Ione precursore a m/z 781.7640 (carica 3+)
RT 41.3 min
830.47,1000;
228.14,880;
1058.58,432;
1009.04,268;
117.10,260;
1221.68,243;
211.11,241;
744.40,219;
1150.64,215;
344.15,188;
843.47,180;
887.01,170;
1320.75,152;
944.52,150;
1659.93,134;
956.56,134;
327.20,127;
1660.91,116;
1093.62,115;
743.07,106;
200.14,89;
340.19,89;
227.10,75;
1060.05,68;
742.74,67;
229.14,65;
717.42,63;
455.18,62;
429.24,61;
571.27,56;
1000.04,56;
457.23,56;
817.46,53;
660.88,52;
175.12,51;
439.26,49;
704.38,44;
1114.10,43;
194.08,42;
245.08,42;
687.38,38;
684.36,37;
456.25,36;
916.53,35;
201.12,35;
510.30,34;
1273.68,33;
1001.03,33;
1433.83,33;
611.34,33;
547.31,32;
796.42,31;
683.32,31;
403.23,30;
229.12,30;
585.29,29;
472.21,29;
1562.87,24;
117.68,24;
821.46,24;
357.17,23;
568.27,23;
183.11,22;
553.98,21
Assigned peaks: 175.12 [y1], 403.23 [y3], 687.38 [y6], 744.40 [y7], 843.47 [y8], 956.56 [y9], 1093.62 [y10], 547.31 [y10++], 1150.64 [y11], 1221.68 [y12], 611.34 [y12++], 1320.75 [y13], 660.88 [y13++], 1433.83 [y14], 717.42 [y14++], 1562.87 [y15], 1659.93 [y16], 830.47 [y16++], 887.01 [y17++], 944.52 [y18++], 1009.04 [y19++], 1058.58 [y20++], 228.14 [b2], 327.20 [b3], 456.25 [b4], 571.27 [b5], 684.36 [b6], 821.46 [y16-H2O++], 1000.04 [y19-H2O++], 1114.10 [y21-NH3++], 211.11 [b2-NH3], 200.14 [a2], 201.12 [int VE-CO], 227.10 [int PE], 229.12 [int VE], 245.08 [int ED], 340.19 [int IPE], 344.15 [int VED], 439.26 [int PEIV], 457.23 [int VEDI], 472.21 [int QVED], 510.30 [int PEIVA]
Best candidate: VQVEDIPEIVAGHLVGGQVVER
Match probability: 99%
PTMs: none
Error: +4.6 ppm
Cleavages seen: 17 of 21
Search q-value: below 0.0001
Order taken from the database: V1-Q2, G17-V19, V20-E21

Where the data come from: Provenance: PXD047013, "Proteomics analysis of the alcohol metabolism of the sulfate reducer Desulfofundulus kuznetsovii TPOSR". Sample: Desulfofundulus sp. TPOSR. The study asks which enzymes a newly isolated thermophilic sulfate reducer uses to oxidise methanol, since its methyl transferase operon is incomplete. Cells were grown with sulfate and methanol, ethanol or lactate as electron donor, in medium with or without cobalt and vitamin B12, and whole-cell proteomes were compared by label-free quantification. The sample: strain: TPOSR (DSM 110707); genome: GCF_011393055.1; material: cells; treatment: lactate (20 mM) as electron donor; time: mid-exponential phase. Peptides were generated by digestion with trypsin. MS/MS on Orbitrap Exploris 480, fragmentation by HCD.